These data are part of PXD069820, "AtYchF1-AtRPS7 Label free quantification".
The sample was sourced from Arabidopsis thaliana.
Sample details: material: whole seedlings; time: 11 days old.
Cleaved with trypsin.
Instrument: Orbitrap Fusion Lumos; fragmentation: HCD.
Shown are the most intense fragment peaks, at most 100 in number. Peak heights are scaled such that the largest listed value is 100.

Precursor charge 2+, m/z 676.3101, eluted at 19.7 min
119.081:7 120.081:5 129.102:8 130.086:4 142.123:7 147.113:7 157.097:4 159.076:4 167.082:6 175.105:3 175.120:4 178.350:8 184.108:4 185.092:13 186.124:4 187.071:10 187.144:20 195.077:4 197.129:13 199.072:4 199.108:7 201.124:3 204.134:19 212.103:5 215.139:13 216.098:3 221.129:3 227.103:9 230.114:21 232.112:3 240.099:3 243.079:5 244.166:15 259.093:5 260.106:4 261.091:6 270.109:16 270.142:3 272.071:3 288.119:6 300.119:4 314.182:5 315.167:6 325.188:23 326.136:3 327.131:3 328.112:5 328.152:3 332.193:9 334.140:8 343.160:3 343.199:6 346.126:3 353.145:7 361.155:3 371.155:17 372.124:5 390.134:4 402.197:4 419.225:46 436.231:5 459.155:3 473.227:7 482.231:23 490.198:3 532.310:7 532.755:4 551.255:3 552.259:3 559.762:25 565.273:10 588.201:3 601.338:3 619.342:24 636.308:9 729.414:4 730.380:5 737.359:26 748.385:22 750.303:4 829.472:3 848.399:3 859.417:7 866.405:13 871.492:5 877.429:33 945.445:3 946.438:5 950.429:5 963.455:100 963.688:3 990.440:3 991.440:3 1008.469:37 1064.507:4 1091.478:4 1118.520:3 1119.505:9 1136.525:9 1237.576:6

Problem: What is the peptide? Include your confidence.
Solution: {"ADTTPETAENFR": 0.99}

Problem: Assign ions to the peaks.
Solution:
- F immonium, 120.08
- a2, 159.08
- y1, 175.12
- b2, 187.07
- b3-H2O, 270.11
- b3, 288.12
- internal-TPE, 328.15
- b4-H2O, 371.16
- y3, 436.23
- y8-H2O 2+, 473.23
- y8 2+, 482.23
- y9 2+, 532.76
- y4, 565.27
- y5, 636.31
- y6, 737.36
- y7-H2O, 848.40
- y7, 866.41
- y8-H2O, 945.45
- y8-NH3, 946.44
- y8, 963.46
- y9, 1064.51

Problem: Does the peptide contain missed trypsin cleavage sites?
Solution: None.